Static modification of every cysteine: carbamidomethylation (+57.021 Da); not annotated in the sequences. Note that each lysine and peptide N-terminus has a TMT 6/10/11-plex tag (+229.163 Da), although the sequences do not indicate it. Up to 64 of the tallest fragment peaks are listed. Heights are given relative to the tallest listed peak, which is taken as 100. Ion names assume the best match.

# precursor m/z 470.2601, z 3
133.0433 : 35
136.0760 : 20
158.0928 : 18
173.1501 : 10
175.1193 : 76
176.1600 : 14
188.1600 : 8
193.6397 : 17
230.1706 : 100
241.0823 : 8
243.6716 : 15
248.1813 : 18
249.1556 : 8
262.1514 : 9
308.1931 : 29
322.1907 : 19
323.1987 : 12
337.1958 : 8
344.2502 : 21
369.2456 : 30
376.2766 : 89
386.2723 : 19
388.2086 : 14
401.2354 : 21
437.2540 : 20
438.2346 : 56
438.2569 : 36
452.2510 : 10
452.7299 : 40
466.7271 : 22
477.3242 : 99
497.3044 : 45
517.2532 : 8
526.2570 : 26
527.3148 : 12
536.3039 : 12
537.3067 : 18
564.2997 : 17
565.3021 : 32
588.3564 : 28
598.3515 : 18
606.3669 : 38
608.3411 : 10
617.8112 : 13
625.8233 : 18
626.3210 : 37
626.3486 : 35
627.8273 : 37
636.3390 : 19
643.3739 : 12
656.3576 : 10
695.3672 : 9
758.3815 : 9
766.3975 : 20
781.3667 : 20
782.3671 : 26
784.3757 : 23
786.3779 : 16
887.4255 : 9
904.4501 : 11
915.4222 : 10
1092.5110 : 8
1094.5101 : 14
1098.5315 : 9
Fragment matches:
- 376.2766: y1 +K
- 477.3242: y2 +T
- 606.3669: y3 +E
- 766.3975: y4 +C
- 386.2723: b1 +R
- 193.6397: b1 2+
- 643.3739: b3 +QE
- 322.1907: b3 2+
- 466.7271: b5 2+ +CE
- 517.2532: b6 2+ +T
- 588.3564: y3-H2O
- 497.3044: b2-NH3
- 249.1556: b2-NH3 2+
- 626.3486: b3-NH3
- 786.3779: b4-NH3
- 915.4222: b5-NH3
- 133.0433: Imm-C(cam)
- 230.1706: cleaved tag
Suggested sequence: RQECETK 99%
Modified residues: only the fixed ones; Chemical formula: C52[13C]8H103N15[15N]2O19S; Monoisotopic mass: 1407.7546 Da; Bonds covered: 5 of 6; Protein match: RalA-binding protein 1 (Ralbp1, Q62172); Taxon: Mus musculus; Observed mass: 1407.758 Da; Residues whose order the peaks leave open: Q2-E3

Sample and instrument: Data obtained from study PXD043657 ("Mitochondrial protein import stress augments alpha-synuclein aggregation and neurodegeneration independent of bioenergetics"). Sampled organism(s): Mus musculus. Enzyme: trypsin. The measurements were made on Orbitrap Fusion Lumos.